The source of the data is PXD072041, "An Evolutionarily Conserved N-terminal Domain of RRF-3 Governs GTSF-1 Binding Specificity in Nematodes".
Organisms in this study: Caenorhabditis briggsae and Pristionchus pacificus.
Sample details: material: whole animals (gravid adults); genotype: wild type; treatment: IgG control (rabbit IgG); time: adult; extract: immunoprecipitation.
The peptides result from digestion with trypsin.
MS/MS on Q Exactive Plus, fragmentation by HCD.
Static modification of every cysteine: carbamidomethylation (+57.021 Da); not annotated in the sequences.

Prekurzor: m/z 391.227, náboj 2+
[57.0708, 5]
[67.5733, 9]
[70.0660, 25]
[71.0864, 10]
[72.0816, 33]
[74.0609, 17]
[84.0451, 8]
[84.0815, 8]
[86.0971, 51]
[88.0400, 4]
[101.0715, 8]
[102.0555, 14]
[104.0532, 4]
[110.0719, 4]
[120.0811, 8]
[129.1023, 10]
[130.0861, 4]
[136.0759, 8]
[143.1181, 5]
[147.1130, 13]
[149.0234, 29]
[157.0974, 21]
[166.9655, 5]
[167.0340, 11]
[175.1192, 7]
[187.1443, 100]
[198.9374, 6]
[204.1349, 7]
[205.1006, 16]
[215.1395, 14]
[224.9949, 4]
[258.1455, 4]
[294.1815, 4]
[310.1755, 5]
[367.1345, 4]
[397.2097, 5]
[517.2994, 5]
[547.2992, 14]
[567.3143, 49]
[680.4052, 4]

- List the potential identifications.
  TIGLSYK
How sure: 98%
Not ruled out: n/a

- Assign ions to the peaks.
  y1 147.11, y2 310.18, y3 397.21, y5 567.31, y6 680.41, b2 215.14, y1-H2O 129.10, y1-NH3 130.09, a1 74.06, a2 187.14, internal GLS 258.15, immonium K-NH3 84.08, immonium L/I 86.10, immonium Y 136.08

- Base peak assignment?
  At m/z 187.1443: a2, corresponding to the first 2 residues (TI), charge 1+, minus CO.

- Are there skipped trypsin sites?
  Count: 0.

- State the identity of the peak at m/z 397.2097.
  m/z 397.2097 represents y3, namely the last 3 residues (SYK), charge 1+.

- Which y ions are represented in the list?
  y1, y2, y3, y5 and y6.